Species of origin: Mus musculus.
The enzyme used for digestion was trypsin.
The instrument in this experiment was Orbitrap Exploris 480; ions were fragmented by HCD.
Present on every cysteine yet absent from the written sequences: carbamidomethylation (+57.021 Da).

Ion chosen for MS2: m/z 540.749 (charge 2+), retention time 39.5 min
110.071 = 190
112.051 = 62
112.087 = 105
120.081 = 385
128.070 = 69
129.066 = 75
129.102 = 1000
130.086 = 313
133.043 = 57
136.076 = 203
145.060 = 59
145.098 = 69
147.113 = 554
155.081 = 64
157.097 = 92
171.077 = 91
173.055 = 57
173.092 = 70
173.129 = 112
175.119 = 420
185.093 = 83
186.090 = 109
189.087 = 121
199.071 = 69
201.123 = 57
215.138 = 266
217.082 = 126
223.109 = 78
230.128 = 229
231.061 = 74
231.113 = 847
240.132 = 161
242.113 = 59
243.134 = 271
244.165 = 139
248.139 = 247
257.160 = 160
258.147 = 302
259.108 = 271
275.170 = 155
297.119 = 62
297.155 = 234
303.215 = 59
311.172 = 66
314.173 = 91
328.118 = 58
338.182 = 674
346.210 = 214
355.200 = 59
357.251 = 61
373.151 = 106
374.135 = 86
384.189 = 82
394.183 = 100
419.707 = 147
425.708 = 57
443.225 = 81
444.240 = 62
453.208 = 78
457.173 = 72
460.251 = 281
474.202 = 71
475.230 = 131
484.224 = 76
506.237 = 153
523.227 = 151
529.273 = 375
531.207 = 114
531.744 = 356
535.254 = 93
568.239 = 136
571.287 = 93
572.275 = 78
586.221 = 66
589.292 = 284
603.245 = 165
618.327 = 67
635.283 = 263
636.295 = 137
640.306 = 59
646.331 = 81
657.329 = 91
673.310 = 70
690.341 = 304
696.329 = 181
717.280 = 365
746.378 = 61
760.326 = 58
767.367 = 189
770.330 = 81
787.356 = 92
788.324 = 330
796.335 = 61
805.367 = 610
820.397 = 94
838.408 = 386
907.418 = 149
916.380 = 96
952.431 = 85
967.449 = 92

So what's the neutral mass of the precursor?
1079.483 Da, i.e. (m/z − 1.00728) × 2.

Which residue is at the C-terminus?
K, that is, lysine.

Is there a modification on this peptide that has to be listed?
No, none.

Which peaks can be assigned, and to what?
y1 = 147.113, y2 = 275.170, y3 = 346.210, y4 = 460.251, y5 = 589.292, y6 = 690.341, y7 = 805.367, y8 = 952.431, y1-H2O = 129.102, y1-NH3 = 130.086, y2-H2O = 257.160, y2-NH3 = 258.147, y4-NH3 = 443.225, y5-H2O = 571.287, y6-NH3 = 673.310, y7-H2O = 787.356, y7-H2O(2+) = 394.183, b2-NH3 = 259.108, b3-H2O = 373.151, b3-NH3 = 374.135, b4-H2O = 474.202, b5-H2O = 603.245, b6-H2O = 717.280, b7-H2O = 788.324, b8-H2O = 916.380, a2 = 248.139, prec-H2O(2+) = 531.744, imm(F) = 120.081

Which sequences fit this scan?
#1 QFDTENAQK (very strong)